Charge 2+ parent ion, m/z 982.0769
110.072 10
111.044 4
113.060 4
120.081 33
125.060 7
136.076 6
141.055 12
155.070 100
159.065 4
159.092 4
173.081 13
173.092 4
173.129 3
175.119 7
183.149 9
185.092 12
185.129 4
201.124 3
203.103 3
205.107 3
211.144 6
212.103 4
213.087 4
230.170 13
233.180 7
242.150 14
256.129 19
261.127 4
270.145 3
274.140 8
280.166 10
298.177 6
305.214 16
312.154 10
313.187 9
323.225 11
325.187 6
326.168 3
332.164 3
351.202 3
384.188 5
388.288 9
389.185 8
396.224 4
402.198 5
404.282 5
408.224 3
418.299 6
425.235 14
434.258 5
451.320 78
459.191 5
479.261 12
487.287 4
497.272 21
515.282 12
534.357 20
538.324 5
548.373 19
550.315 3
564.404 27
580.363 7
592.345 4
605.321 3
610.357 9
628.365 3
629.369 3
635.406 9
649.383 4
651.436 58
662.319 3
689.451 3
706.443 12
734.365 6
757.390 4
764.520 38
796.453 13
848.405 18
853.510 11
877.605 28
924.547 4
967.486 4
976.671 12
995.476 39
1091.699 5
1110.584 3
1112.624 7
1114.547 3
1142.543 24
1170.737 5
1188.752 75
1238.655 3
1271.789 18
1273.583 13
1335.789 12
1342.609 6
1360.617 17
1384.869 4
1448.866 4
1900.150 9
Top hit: TTALGAIM(+15.99)PDVLLSIK(+304.21) - 0.99
PTMs: oxidation on M8 and a TMTpro tag on K16
Mass error: -0.2 ppm
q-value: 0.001
Taxon: Python bivittatus
Stretches of unproven order: L4-A6
Fragment assignments: 185.09 = b2-H2O; 203.10 = b2; 242.15 = ALG internal; 256.13 = b3-H2O; 274.14 = b3; 305.21 = intact tag; 312.15 = PDV internal; 313.19 = ALGA internal; 332.16 = AIM(+15.99) internal; 389.19 = GAIM(+15.99) internal; 451.32 = y1; 459.19 = M(+15.99)PDV internal; 487.29 = a6; 497.27 = b6-H2O; 515.28 = b6; 538.32 = PDVLL internal; 564.40 = y2; 610.36 = b7-H2O; 628.37 = b7; 651.44 = y3; 757.39 = b8-H2O; 764.52 = y4; 877.61 = y5; 976.67 = y6; 1091.70 = y7; 1170.74 = y8-H2O; 1188.75 = y8; 1271.79 = y9-CH4SO; 1335.79 = y9; 1384.87 = y10-CH4SO; 1448.87 = y10

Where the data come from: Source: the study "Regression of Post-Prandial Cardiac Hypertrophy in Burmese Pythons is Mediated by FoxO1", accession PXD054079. Sample organism: Python bivittatus. Sample conditions: material: heart ventricle tissue; mixed: pooled feeding timepoints (TMT multiplex). The peptides come from proteins digested with trypsin. Spectra from Q Exactive HF-X. Note that fragments of known charge are reported as if singly charged.